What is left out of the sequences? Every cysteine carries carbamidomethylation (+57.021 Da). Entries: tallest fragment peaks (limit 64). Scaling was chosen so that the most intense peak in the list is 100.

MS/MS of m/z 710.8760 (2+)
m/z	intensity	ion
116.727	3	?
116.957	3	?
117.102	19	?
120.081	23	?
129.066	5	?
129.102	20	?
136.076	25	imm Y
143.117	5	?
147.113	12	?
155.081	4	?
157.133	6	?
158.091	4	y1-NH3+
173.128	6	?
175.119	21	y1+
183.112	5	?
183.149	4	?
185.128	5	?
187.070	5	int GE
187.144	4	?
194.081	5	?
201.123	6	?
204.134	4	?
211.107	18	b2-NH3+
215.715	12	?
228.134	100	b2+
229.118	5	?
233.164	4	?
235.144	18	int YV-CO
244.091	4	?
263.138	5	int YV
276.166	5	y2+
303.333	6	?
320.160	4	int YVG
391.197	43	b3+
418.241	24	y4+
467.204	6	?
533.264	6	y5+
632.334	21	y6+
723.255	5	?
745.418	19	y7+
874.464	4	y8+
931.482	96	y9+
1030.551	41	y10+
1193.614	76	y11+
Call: VQYVGEIVDAATR
Chance of being right: 99%
PTMs: none; Mass error: +1.2 ppm; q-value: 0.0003; Precursor neutral mass: 1419.737 Da; Residues whose order the peaks leave open: V1-Q2

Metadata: Peptides were produced with trypsin as the protease. Mass spectrometer used: Q Exactive HF.